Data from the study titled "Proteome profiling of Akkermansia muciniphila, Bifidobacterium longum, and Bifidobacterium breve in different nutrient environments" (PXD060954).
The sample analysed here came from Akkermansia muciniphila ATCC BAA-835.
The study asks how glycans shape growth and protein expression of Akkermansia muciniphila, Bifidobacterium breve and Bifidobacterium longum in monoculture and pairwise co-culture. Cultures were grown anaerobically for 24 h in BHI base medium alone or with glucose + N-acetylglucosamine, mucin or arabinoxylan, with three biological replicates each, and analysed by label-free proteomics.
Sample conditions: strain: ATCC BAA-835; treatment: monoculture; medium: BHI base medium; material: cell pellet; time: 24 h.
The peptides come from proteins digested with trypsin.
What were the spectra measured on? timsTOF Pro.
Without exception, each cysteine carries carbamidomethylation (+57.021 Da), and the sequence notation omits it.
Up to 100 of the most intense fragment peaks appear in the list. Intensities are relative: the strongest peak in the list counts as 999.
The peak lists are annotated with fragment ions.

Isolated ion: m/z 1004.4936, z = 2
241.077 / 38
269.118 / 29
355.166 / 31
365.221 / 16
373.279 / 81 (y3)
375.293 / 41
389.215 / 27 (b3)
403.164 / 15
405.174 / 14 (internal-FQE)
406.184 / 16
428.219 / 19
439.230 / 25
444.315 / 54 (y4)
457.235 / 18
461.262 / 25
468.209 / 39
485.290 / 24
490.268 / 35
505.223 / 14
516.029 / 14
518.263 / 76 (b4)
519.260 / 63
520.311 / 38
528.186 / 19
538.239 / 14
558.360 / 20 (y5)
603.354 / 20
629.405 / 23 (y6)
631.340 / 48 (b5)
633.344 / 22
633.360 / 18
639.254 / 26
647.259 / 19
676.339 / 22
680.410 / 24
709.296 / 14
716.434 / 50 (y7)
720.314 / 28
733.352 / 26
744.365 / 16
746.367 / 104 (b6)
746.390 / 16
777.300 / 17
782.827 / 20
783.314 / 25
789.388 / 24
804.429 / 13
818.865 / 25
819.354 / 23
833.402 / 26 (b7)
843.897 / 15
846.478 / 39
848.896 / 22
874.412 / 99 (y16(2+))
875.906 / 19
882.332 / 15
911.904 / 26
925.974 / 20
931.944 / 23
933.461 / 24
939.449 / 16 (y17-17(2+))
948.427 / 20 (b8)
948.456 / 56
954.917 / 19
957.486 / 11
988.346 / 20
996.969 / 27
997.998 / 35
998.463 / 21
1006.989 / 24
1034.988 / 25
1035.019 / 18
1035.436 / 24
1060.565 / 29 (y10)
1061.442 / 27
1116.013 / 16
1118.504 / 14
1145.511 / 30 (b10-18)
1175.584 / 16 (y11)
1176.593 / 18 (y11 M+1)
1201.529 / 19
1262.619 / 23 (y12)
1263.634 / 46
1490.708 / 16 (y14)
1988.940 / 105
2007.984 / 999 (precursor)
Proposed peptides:
#1 LFQELDSDSQESANALIK - 99%
Mods: none
Molecular formula: C86H138N22O33
Calculated mass: 2006.9797 Da
Precursor mass error: -3.5 ppm
Backbone bonds with an ion: 12 of 17
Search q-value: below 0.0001
Species: Akkermansia muciniphila
Neutral mass: 2006.973 Da
Stretches of unproven order: L1-F2, S9-E11, L16-K18